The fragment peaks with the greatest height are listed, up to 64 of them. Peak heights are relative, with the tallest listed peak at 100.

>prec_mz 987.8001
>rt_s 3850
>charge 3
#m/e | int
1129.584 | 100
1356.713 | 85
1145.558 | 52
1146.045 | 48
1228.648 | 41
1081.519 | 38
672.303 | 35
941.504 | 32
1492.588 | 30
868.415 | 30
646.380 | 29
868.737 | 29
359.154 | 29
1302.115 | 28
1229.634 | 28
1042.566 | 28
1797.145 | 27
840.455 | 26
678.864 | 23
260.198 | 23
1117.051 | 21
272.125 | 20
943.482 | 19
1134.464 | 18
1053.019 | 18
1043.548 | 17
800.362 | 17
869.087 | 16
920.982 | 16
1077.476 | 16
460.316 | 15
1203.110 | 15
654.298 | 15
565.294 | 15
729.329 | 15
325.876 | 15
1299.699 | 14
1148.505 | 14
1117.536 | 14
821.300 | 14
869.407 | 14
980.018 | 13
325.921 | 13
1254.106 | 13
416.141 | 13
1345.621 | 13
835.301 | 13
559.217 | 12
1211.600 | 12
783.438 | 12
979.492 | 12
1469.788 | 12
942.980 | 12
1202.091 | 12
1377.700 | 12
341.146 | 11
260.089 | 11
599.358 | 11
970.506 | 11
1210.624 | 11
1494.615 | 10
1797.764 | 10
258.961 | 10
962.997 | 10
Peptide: VGDSPCLGAGGYADNDIGAVSTTGHGESILK (secure)
Modified residues: none; Elemental formula: C124H197N35O47S; Precursor mass error: -1.3 ppm; Cleavages seen: 21 of 30; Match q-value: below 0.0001; Source protein: Isoaspartyl peptidase/L-asparaginase (ASRGL1, Q7L266); Protein positions: 197-227; Residues whose order the peaks leave open: V1-D3, P5-C6, G11-Y12, D14-D16, G26-E27, S28-I29, L30-K31
Fragment ions: [(260.09, "int. GDS"), (260.20, "y2"), (272.13, "b3"), (341.15, "b4-H2O"), (359.15, "b4"), (416.14, "int. ADND"), (460.32, "y4"), (559.22, "b6"), (565.29, "y11 2+"), (646.38, "y6"), (654.30, "b7-H2O"), (672.30, "b7"), (678.86, "y14 2+"), (729.33, "b8"), (783.44, "y7"), (800.36, "b9"), (840.46, "y8"), (941.50, "y9"), (942.98, "y19 2+"), (943.48, "y19 2+ 13C"), (1042.57, "y10"), (1053.02, "y21 2+"), (1077.48, "b12"), (1081.52, "y22 2+"), (1117.05, "y23 2+"), (1129.58, "y11"), (1145.56, "y24 2+"), (1148.51, "b13"), (1202.09, "y25 2+"), (1210.62, "y12-H2O"), (1228.65, "y12"), (1299.70, "y13"), (1302.12, "y27 2+"), (1345.62, "y28 2+"), (1356.71, "y14"), (1469.79, "y15"), (1492.59, "b16")]

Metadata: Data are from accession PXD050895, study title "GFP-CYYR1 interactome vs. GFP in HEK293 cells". Sampled organism(s): Homo sapiens. Experimental condition: strain: HEK293; material: cell lysate; extract: GFP-Trap affinity pull-down. The peptides come from proteins digested with trypsin. Spectra were recorded on Q Exactive HF-X using HCD fragmentation.